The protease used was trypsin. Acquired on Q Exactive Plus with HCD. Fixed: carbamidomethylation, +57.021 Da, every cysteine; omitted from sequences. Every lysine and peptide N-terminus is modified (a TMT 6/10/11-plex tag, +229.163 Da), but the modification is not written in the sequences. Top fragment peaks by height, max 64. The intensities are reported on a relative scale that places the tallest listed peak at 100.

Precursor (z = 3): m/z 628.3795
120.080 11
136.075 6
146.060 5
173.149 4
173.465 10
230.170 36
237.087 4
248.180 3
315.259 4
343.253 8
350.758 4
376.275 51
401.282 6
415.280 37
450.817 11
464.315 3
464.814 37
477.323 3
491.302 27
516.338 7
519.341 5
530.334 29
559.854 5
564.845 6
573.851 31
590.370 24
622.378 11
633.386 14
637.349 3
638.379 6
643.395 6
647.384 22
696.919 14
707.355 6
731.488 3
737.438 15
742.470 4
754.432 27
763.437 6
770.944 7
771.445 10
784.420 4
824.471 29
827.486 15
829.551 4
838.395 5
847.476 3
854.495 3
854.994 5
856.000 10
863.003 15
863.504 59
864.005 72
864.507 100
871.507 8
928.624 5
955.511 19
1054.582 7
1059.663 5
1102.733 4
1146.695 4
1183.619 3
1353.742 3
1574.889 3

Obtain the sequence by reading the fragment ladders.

The uncharged mass of the precursor at m/z 628.3795 (3+) is 1882.117 Da.

Starting from water plus a proton (19.018), the y series reads from the C-terminus:
y1 376.275: +357.257 = K(+229.16)
y2 491.302: +115.027 = D
y3 590.370: +99.068 = V
y4 737.438: +147.068 = F
y5 824.471: +87.033 = S
y6 955.511: +131.040 = M
y7 1054.582: +99.071 = V
y8 1183.619: +129.037 = E
Gap between the last y ion and the whole peptide (MH+): 699.50 = perhaps K(+229.16) + L/I, after taking off the terminal +229.16 (order unknown)

We read the b series from the N-terminus, starting from a proton (1.007):
b1 343.253: +342.246 = L/I with the terminal +229.16
b3 829.551: +486.298 = perhaps E + K(+229.16) (order unknown)
b4 928.624: +99.073 = V
b5 1059.663: +131.039 = M
b6 1146.695: +87.032 = S

Given the precursor mass, the b ion at 343.253 and the y ion at 1183.619 break bonds that are 357.26 apart: K(+229.16)

The matched peptide reads LKEVMSFVDK and has a calculated mass of 1882.121 Da. These steps cannot tell L from I.

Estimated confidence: 0.99
Fragment annotation: 376.275 (y1), 491.302 (y2), 590.370 (y3), 737.438 (y4), 824.471 (y5), 955.511 (y6), 1054.582 (y7), 1183.619 (y8), 770.944 (y9^2+), 343.253 (b1), 350.758 (b2^2+), 829.551 (b3), 415.280 (b3^2+), 928.624 (b4), 464.814 (b4^2+), 1059.663 (b5), 530.334 (b5^2+), 1146.695 (b6), 573.851 (b6^2+), 647.384 (b7^2+), 696.919 (b8^2+), 754.432 (b9^2+), 564.845 (b6-H2O^2+), 638.379 (b7-H2O^2+), 315.259 (a1), 622.378 (precursor-H2O^3+), 120.080 (F immonium), 230.170 (cleaved tag), 771.445 (y9^2+ iso1)